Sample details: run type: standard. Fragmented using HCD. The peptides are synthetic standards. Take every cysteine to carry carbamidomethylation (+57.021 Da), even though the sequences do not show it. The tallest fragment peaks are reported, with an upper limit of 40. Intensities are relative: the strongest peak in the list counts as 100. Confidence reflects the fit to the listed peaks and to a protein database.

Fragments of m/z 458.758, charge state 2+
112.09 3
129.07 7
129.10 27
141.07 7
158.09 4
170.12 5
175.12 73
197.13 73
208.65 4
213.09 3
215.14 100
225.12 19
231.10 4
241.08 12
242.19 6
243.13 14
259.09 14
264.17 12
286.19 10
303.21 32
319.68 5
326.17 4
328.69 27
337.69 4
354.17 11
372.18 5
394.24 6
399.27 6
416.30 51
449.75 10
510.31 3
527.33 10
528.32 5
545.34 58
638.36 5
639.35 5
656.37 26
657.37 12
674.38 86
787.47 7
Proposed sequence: ELEELKR, probability 0.99
Mods: none
Formula: C39H69N11O14
Theoretical neutral mass: 915.5025 Da
Observed mass: 915.501 Da
Matched peaks: 112.09 (immonium R-NH3), 158.09 (y1-NH3), 175.12 (y1), 215.14 (a2), 225.12 (b2-H2O), 231.10 (EE-CO internal), 241.08 (EE-H2O internal), 242.19 (LK internal), 243.13 (b2), 259.09 (EE internal), 264.17 (y4-H2O²⁺), 286.19 (y2-NH3), 303.21 (y2), 328.69 (y5-H2O²⁺), 337.69 (y5²⁺), 354.17 (b3-H2O), 372.18 (b3), 394.24 (y6²⁺), 399.27 (y3-NH3), 416.30 (y3), 449.75 (precursor-H2O²⁺), 527.33 (y4-H2O), 545.34 (y4), 656.37 (y5-H2O), 674.38 (y5), 787.47 (y6)